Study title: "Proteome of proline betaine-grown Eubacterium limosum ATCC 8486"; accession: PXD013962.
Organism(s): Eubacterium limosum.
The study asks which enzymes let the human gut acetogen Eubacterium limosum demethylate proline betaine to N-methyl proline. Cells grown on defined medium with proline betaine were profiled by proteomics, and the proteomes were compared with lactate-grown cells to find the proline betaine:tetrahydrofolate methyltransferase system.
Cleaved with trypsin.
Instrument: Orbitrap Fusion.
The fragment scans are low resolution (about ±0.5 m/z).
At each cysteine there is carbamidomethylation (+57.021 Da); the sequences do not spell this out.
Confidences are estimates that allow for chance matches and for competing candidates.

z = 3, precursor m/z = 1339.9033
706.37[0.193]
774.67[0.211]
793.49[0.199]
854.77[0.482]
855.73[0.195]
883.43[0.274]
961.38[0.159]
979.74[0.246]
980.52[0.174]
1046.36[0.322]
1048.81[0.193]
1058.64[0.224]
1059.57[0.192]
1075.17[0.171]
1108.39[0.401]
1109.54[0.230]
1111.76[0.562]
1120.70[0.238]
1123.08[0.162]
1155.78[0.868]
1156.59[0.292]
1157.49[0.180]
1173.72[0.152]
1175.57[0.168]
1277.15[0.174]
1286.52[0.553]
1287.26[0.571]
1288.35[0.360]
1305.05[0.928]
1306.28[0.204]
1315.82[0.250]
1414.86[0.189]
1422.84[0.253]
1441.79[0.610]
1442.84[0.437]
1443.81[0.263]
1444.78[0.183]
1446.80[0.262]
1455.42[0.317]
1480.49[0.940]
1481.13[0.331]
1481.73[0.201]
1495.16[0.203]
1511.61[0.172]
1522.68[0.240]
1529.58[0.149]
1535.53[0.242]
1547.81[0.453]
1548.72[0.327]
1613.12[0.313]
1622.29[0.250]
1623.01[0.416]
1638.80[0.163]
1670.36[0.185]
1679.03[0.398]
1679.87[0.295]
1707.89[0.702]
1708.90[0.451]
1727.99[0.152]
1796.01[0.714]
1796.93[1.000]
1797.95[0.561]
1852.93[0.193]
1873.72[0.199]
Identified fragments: {"y(6)": 706.37, "y(14)++": 774.67, "y(7)": 793.49, "y(8)": 979.74, "b(10)": 1058.64, "b(10) iso1": 1059.57, "y(19)-H2O++": 1075.17, "y(9)": 1108.39, "y(9) iso1": 1109.54, "b(11)": 1173.72, "y(23)++": 1286.52, "b(13)": 1446.80, "y(26)++": 1480.49, "y(14)": 1547.81, "y(14) iso1": 1548.72, "b(29)++": 1613.12, "y(29)++": 1622.29, "y(30)-H2O++": 1670.36, "y(30)++": 1679.03, "y(15)": 1707.89, "y(15) iso1": 1708.90, "y(33)++": 1873.72}
Match: VATPYENPSVDCIGCTSCAQ(+0.98)VCPTGAIEWSEDGETR
Est. probability: 60%
Other candidates: VATPYEN(+0.98)PSVDCIGCTSCAQVCPTGAIEWSEDGETR (10%)
These differ only in where the modification sits.
Measured neutral mass: 4016.688 Da